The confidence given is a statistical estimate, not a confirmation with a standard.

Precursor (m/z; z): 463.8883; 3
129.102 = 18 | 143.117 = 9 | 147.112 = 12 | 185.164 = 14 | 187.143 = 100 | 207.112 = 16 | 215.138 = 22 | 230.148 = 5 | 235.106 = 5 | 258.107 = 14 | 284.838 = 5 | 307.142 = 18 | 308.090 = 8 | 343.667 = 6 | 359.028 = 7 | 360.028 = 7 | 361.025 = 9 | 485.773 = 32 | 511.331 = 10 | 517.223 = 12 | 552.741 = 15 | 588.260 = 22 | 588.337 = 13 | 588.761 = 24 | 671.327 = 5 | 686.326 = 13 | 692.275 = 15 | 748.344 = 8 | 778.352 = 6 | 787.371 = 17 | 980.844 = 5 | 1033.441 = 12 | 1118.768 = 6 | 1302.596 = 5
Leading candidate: TLAADMTHEIC[+57.0215]K
Confidence: 99%
Modifications: carbamidomethylation on C11
Molecular formula: C57H96N16O20S2
Calculated monoisotopic mass: 1388.6428 Da
Error: +0.2 ppm
Bonds covered: 7 of 11
Specificity: one end was not made by the enzyme
Order taken from the database: T1-L2, D5-M6, H8-I10
Peak identities:
129.102 = 18 [y1-H2O] | 143.117 = 9 [n/a] | 147.112 = 12 [y1] | 185.164 = 14 [n/a] | 187.143 = 100 [a2] | 207.112 = 16 [n/a] | 215.138 = 22 [b2] | 230.148 = 5 [n/a] | 235.106 = 5 [n/a] | 258.107 = 14 [int AAD] | 284.838 = 5 [n/a] | 307.142 = 18 [y2] | 308.090 = 8 [n/a] | 343.667 = 6 [y5^2+] | 359.028 = 7 [n/a] | 360.028 = 7 [n/a] | 361.025 = 9 [n/a] | 485.773 = 32 [n/a] | 511.331 = 10 [n/a] | 517.223 = 12 [y8^2+] | 552.741 = 15 [y9^2+] | 588.260 = 22 [y10^2+] | 588.337 = 13 [n/a] | 588.761 = 24 [y10^2+ iso1] | 671.327 = 5 [n/a] | 686.326 = 13 [y5] | 692.275 = 15 [n/a] | 748.344 = 8 [n/a] | 778.352 = 6 [n/a] | 787.371 = 17 [y6] | 980.844 = 5 [n/a] | 1033.441 = 12 [y8] | 1118.768 = 6 [n/a] | 1302.596 = 5 [n/a]

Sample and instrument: Digested with trypsin. Peptides were fragmented with HCD and the spectra were recorded on Orbitrap Fusion Lumos.